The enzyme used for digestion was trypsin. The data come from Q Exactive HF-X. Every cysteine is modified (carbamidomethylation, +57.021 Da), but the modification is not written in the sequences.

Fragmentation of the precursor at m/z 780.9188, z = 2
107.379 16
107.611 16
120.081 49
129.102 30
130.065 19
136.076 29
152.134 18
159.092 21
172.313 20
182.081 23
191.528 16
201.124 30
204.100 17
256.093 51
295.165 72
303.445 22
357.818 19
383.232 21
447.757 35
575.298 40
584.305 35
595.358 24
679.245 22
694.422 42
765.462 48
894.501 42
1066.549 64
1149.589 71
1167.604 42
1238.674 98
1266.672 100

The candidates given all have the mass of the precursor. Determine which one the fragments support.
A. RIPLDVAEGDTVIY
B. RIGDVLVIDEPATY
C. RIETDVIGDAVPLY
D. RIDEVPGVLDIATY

RIPLDVAEGDTVIY, option A. Counting the matched b and y ions gives 12 for A, 1 for B, 3 for C and 1 for D.

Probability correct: 99%
Explained peaks: 182.081 -> y1 +Y, 295.165 -> y2 +I, 595.358 -> b5, 694.422 -> b6 +V, 765.462 -> b7 +A, 383.232 -> b7++, 894.501 -> b8 +E, 447.757 -> b8++, 1066.549 -> b10 +GD, 1167.604 -> b11 +T, 584.305 -> b11++, 1266.672 -> b12 +V, 1149.589 -> b11-H2O, 575.298 -> b11-H2O++, 1238.674 -> a12, 201.124 -> int(TV), 136.076 -> Y immonium